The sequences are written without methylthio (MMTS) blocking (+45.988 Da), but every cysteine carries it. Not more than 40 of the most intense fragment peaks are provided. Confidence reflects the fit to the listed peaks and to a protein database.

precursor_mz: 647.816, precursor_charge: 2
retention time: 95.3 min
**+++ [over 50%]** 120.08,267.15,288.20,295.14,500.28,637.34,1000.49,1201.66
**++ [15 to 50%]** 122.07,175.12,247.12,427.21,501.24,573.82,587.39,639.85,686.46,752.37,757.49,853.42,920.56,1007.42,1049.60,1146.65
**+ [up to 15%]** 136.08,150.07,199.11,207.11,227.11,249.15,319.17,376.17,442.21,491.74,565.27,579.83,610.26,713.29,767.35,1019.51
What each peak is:
120.08	Imm-F
175.12	y1
267.15	a2
288.20	y2
295.14	b2
319.17	y5++
427.21	y7++
442.21	b3
491.74	y8-H2O++
637.34	y5
752.37	y6
853.42	y7
1000.49	y8
1007.42	b8
Match: FFFTN(+0.98)HPDLR (high)
Mods: deamidation on N5
Formula: C62H83N15O16
Calculated monoisotopic mass: 1293.6142 Da
Matched intensity: 53%
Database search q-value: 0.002

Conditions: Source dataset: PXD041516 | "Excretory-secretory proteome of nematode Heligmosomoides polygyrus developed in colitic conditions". Taxon: Heligmosomoides polygyrus bakeri. The study compares the excretory-secretory proteins of Heligmosomoides polygyrus bakeri fourth-stage larvae, males and females, that developed in mice with dextran sulphate sodium-induced colitis or in untreated control mice. Larvae were collected six days after infection, cultured by sex, and their secreted proteins identified by LC-MS/MS. Conditions of this sample: material: excretory-secretory products; time: L4 stage (6 days post infection). The digesting enzyme was trypsin. The experiment used LTQ Orbitrap Elite as its mass spectrometer.